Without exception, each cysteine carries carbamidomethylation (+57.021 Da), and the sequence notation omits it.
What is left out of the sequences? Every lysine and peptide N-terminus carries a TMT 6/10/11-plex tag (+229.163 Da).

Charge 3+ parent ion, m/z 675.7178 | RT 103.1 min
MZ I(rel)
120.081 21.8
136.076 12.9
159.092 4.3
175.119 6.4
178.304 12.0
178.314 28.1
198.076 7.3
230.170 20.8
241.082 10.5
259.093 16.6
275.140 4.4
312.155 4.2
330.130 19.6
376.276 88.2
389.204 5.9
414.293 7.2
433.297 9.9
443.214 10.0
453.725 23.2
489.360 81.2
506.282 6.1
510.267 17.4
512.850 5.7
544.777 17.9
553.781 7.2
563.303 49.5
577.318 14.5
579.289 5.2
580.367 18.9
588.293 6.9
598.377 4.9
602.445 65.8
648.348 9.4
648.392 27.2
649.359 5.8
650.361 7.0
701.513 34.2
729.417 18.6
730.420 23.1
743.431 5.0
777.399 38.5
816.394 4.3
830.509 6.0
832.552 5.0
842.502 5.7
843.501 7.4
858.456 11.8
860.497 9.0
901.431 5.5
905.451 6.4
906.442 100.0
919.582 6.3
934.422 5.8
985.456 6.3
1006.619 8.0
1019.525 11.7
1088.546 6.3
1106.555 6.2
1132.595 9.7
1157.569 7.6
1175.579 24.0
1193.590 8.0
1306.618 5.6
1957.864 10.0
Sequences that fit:
* EFAAEEISSMVLIK (99%)
Modifications: only the fixed ones; Elemental formula: C86[13C]8H155N17[15N]2O27S; Calculated monoisotopic mass: 2024.1270 Da; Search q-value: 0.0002; Residues whose order the peaks leave open: E1-F2, A4-E5
Fragment assignments:
ion	m/z
immonium F	120.081
tag ion	230.170
internal-EE-H2O	241.082
internal-EE	259.093
internal-AEE	330.130
y1	376.276
internal-AEEI	443.214
y2	489.360
b2	506.282
b3	577.318
y3	602.445
y4	701.513
b5	777.399
y5	832.552
b6	906.442
y6	919.582
y7	1006.619
b7	1019.525
b8-H2O	1088.546
b8	1106.555
b9-H2O	1175.579
b9	1193.590
b10-H2O	1306.618

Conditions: The sample was obtained from Arabidopsis thaliana. Sample details: strain: Col-4; material: seedlings; genotype: wild type; medium: half-strength Murashige and Skoog, 1% sucrose, agar; fraction: 5. The digestion used trypsin. The instrument in this experiment was Orbitrap Fusion Lumos; ions were fragmented by HCD.